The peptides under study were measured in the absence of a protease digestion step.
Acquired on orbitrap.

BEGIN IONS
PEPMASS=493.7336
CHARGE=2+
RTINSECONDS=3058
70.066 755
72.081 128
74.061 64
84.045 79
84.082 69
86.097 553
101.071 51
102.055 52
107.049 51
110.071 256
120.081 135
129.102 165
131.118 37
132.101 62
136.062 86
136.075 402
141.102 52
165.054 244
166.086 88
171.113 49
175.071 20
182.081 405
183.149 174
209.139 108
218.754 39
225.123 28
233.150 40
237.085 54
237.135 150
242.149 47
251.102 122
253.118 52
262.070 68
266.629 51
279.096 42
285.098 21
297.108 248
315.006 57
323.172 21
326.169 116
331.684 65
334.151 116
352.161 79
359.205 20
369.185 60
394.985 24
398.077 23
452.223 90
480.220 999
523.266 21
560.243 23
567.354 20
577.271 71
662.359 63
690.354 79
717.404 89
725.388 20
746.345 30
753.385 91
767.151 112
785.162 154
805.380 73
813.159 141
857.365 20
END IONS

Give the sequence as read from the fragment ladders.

The neutral mass of the precursor (m/z 493.7336, 2+) is 985.453 Da.

In the b series, reading runs from the N-terminus and begins at a proton (1.007):
b2 237.135: +236.128 = a gap that may be H + V (this step gives no order)
b3 352.161: +115.026 = D
b4 480.220: +128.059 = Q
b5 577.271: +97.051 = P
b6 690.354: +113.083 = L/I
b7 805.380: +115.026 = D
Gap between the last b ion and the whole peptide (MH+, less water): 163.07 = Y

From these steps alone: [236.128]DQPLDY. Mass does not tell L from I, so L stands for either.

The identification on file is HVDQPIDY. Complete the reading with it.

236.128 Da is HV, whose residues add up to 236.127.
The peptide's calculated mass is 985.451 Da.

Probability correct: 99%
Fragment matches:
ion	m/z
b4	480.220
immonium P	70.066
immonium L/I	86.097
y1	182.081
immonium Y	136.075
immonium H	110.071
y2	297.108
b2	237.135
immonium V	72.081
int PID	326.169
b3-H2O	334.151
a2	209.139
a4	452.223
b6	690.354
immonium Q-NH3	84.045
b3	352.161
b7	805.380
b5	577.271
a6	662.359
immonium Q	101.071
y2-H2O	279.096
b5-NH3	560.243